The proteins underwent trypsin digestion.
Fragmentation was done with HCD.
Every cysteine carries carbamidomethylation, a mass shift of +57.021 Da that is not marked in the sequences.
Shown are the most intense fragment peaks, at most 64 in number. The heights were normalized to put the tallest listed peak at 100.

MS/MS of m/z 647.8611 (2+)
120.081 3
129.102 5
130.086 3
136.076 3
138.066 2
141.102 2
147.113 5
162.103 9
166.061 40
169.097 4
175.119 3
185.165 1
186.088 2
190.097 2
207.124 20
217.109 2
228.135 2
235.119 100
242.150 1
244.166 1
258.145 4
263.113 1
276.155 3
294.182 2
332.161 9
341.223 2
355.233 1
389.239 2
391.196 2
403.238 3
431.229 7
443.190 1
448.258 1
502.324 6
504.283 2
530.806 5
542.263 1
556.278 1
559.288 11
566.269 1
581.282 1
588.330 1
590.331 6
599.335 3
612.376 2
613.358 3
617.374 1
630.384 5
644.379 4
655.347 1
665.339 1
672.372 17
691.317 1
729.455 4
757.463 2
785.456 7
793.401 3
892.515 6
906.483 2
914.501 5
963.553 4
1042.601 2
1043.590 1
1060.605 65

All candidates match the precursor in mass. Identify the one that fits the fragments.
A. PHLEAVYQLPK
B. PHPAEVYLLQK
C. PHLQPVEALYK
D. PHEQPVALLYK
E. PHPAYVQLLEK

E. Matching the b and y ions to the spectrum gives 6 for A, 7 for B, 6 for C, 5 for D and 16 for E.

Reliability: very strong
Explained peaks:
- y1-18, 129.102
- y1-17, 130.086
- imm. Y, 136.076
- int PA-28, 141.102
- y1, 147.113
- int PA, 169.097
- a2, 207.124
- b2-18, 217.109
- int VQ, 228.135
- b2, 235.119
- int QL, 242.150
- y2-18, 258.145
- y2, 276.155
- int PAY, 332.161
- int QLL, 355.233
- y3, 389.239
- int YVQ, 391.196
- int PAYV, 431.229
- y4, 502.324
- int YVQL, 504.283
- y9^2, 530.806
- int PAYVQ, 559.288
- b5, 566.269
- y10-18^2, 590.331
- y10^2, 599.335
- y5-18, 612.376
- y5-17, 613.358
- y5, 630.384
- b6, 665.339
- int PAYVQL, 672.372
- y6, 729.455
- b7, 793.401
- y7, 892.515
- b8, 906.483
- y8, 963.553
- y9-18, 1042.601
- y9, 1060.605